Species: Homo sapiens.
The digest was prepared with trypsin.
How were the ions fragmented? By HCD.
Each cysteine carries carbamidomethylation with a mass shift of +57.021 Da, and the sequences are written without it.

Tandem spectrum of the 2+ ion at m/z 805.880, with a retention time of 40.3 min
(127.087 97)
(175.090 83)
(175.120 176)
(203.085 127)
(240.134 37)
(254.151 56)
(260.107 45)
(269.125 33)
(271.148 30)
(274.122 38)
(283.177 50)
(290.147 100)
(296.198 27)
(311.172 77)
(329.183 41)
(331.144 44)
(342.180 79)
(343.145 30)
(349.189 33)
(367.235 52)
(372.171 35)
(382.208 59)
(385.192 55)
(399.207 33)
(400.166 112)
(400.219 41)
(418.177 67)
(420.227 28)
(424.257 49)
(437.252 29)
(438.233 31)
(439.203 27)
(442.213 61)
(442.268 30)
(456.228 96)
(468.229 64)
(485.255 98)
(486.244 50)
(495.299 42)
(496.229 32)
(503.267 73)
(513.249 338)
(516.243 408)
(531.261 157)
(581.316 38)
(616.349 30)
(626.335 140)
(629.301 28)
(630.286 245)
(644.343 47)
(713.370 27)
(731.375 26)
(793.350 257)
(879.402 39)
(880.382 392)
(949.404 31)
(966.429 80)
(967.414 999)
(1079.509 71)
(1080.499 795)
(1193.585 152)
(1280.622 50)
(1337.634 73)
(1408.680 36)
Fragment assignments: 967.414 y(8); 1080.499 y(9); 516.243 y(4); 880.382 y(7); 513.249 b(6)-H2O; 793.350 y(6); 630.286 y(5); 175.120 y(1); 531.261 b(6); 1193.585 y(10); 626.335 b(7)-H2O; 203.085 b(2); 400.166 b(5)-H2O; 290.147 y(2); 175.090 a(2); 503.267 a(6); 1337.634 y(12); 418.177 b(5); 1280.622 y(11); 644.343 b(7); 260.107 int(MAG); 331.144 b(4); 329.183 int(AGSI); 274.122 b(3); 1408.680 y(13); 949.404 y(8)-H2O; 616.349 a(7); 713.370 b(8)-H2O; 731.375 b(8)
Sequence: AMAGSIISSYNPQ(+0.98)DR
Confidence in the match: very high, 99%
Other candidates: nothing close
Elemental formula: C67H107N19O25S | Theoretical neutral mass: 1609.7406 Da | Explained intensity: 75% | Cleavages seen: 12 of 14 | Species: Homo sapiens | Precursor neutral mass: 1609.745 Da